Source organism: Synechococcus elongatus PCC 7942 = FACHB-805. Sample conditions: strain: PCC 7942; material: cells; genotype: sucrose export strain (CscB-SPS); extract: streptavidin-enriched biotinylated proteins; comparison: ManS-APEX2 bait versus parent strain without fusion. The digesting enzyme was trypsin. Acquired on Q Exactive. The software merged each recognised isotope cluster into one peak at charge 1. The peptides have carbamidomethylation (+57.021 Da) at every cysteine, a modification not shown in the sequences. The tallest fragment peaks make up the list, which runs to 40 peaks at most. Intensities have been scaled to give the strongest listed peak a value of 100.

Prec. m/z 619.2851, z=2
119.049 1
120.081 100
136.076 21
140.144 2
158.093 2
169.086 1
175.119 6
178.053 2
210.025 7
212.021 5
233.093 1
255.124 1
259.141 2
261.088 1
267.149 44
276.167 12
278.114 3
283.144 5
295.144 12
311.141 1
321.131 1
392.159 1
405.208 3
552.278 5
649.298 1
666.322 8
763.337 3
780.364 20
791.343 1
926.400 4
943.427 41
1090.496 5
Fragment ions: y1+ +R = 175.119, y2+ +T = 276.167, y3+ +Q(deam) = 405.208, y4+ +F = 552.278, y5+ +N = 666.322, y6+ +N = 780.364, y7+ +Y = 943.427, y8+ +F = 1090.496, b2+ +FF = 295.144, y1-NH3+ = 158.093, y2-NH3+ = 259.141, y5-NH3+ = 649.298, y6-NH3+ = 763.337, y7-NH3+ = 926.400, a2+ = 267.149, internal YN = 278.114, internal FY-CO = 283.144, internal FY = 311.141, internal YNN = 392.159, immonium F = 120.081, immonium Y = 136.076
Top hit: FFYNNFQ(deam)TR, high
Modifications: deamidation on Q7; Formula: C59H76N14O16; Precursor mass error: -0.6 ppm; Share of listed intensity explained: 93%; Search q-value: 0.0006; Measured neutral mass: 1236.556 Da